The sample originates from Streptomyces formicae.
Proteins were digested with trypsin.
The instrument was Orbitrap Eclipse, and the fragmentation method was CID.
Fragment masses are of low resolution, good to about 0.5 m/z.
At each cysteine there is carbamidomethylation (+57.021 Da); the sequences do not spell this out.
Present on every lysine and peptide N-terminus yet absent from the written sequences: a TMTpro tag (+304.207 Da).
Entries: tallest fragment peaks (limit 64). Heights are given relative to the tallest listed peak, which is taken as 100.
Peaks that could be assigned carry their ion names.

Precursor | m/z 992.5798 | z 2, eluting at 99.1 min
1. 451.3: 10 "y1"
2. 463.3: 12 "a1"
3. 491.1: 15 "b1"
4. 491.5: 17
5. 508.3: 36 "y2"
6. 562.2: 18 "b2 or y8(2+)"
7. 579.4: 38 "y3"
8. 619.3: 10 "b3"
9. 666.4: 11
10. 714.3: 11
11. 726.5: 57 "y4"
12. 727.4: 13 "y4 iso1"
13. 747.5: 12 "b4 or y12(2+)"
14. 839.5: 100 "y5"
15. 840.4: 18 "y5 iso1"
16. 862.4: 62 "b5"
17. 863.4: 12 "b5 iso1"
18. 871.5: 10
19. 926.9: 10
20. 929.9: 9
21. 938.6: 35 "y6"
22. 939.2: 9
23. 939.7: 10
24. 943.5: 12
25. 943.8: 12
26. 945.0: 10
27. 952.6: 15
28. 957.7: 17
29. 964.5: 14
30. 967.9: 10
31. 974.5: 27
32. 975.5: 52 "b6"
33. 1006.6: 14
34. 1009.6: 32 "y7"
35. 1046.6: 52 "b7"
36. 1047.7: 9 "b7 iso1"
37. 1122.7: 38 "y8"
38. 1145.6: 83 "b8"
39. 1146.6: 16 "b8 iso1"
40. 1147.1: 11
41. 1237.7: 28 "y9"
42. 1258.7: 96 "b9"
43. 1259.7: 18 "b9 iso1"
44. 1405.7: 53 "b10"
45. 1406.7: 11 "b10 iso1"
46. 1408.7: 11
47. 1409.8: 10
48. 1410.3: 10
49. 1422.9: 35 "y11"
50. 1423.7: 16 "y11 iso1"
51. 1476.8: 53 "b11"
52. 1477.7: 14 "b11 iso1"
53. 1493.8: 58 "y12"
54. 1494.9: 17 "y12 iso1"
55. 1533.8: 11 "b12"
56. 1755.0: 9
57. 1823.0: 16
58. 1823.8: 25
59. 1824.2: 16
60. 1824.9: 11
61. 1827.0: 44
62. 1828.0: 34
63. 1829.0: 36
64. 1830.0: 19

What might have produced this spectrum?
WAGQDIAVLFAGK (confidence 99%)

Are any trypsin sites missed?
None were missed.

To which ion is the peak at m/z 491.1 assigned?
The signal at m/z 491.1 corresponds to b1, namely the first residue (W), charge 1+.

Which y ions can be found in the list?
y1, y2, y3, y4, y5, y6, y7, y8, y9, y11 and y12.